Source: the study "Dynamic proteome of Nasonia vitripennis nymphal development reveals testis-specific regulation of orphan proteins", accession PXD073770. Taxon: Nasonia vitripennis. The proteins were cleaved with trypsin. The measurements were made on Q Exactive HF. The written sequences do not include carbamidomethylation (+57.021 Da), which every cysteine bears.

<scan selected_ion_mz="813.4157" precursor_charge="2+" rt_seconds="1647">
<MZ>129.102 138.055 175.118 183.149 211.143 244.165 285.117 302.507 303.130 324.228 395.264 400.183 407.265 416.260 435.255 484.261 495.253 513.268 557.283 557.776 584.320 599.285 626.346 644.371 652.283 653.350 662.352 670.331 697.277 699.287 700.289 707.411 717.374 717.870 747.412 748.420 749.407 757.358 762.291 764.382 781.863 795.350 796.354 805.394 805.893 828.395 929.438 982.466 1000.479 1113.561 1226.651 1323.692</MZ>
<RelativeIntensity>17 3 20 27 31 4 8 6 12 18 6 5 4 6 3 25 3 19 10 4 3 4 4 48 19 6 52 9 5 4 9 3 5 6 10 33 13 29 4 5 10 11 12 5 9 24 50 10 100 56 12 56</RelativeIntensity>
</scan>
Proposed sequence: SSQPIIATASADHTAR
Estimated confidence: 0.99
Next best: none close
Elemental formula: C67H112N22O25
Calculated monoisotopic mass: 1624.8169 Da
Explained intensity: 71%
Cleavages seen: 11 of 15
Protein: WD repeat-containing protein 37 (A0A7M7T7H9)
Location: 187-202
Organism: Nasonia vitripennis
Precursor neutral mass: 1624.817 Da
Annotation:
y1 175.118
y4 484.261
y5 599.285
y6 670.331
y7 757.358
y8 828.395
y9 929.438
y10 1000.479
y11 1113.561
y11 2+ 557.283
y12 1226.651
y13 1323.692
y13 2+ 662.352
b3 303.130
b4 400.183
b5 513.268
b6 626.346
y10-H2O 982.466
y13-H2O 2+ 653.350
y14-H2O 2+ 717.374
y14-NH3 2+ 717.870
b3-H2O 285.117
b5-H2O 495.253
internal PI-CO 183.149
internal PI 211.143
internal PII 324.228
internal PIIA 395.264